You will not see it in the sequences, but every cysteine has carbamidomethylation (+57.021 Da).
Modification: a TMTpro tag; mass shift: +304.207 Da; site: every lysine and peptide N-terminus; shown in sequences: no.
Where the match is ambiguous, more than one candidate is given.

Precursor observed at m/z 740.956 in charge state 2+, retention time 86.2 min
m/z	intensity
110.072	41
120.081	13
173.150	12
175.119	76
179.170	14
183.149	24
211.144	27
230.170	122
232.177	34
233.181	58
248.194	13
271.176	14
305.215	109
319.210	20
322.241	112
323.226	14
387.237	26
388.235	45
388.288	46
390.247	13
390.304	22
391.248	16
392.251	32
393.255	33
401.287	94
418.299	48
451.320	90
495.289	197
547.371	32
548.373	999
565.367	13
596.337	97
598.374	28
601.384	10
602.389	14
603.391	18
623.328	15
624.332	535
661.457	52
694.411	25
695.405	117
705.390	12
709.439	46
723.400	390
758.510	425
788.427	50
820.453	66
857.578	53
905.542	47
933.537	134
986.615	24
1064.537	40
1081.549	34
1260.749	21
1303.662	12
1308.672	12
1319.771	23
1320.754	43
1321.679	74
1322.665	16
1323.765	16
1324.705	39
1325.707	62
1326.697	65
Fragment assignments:
183.149,internal PL-CO
211.144,internal PL
305.215,intact tag
451.320,y1
495.289,b1
548.373,y2
596.337,a2
624.332,b2
661.457,y3
695.405,a3
705.390,b3-H2O
723.400,b3
758.510,y4
820.453,b4
857.578,y5
905.542,a5
933.537,b5
986.615,y6
What it could be:
* W(kyn)EVPLPK, 90%
Formula: C58[13C]14H115N11[15N]4O17; Explained intensity: 68%; Bond coverage: 6 of 6; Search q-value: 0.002; From protein: Ribosome biogenesis protein NSA2 homolog (NSA2, O95478); Taxon: Homo sapiens; Precursor neutral mass: 1479.897 Da; Order not fixed by the main ion series: none

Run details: Sample conditions: organism: Homo sapiens; influenza A virus; strain: A549; material: cells; fraction: F13. Digestion enzyme: trypsin. Fragmentation type: HCD.